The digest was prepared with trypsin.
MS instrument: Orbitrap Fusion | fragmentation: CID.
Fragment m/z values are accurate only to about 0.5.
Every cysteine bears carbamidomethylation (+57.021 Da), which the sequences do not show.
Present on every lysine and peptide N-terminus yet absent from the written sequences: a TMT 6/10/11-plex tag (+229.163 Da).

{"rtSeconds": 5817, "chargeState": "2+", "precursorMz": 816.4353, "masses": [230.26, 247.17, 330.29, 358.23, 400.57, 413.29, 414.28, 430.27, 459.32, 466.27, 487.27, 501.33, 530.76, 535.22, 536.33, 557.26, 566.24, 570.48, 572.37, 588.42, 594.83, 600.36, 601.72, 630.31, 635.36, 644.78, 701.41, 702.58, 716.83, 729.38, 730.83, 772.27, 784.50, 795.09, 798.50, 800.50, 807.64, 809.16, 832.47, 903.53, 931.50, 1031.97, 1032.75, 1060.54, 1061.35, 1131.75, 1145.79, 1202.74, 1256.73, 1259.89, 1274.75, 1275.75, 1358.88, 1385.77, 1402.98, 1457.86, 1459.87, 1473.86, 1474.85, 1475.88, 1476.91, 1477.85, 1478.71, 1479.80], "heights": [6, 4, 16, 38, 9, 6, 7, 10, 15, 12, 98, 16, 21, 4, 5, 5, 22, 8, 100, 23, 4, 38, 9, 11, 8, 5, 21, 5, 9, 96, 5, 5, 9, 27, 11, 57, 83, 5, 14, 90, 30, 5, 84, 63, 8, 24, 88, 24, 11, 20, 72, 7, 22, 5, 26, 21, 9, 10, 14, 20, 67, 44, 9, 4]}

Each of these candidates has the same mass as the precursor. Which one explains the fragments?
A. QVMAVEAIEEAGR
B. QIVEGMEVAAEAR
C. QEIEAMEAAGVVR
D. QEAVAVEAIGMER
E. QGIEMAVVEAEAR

Result: C, QEIEAMEAAGVVR.

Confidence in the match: high
Assignments: [(572.37, "y6"), (487.27, "b2"), (729.38, "b4"), (903.53, "y9"), (1145.79, "y11"), (1032.75, "y10"), (807.64, "precursor-18^2"), (1274.75, "y12"), (1060.54, "b7"), (800.50, "b5"), (358.23, "b1"), (600.36, "b3"), (931.50, "b6"), (1131.75, "b8"), (1202.74, "b9"), (1358.88, "b11"), (1457.86, "b12"), (701.41, "y7"), (1259.89, "b10"), (501.33, "y5"), (330.29, "a1"), (459.32, "a2"), (832.47, "y8"), (1256.73, "y12-18"), (430.27, "y4"), (1061.35, "b7 13C"), (1275.75, "y12 13C"), (413.29, "y4-17"), (702.58, "y7 13C")]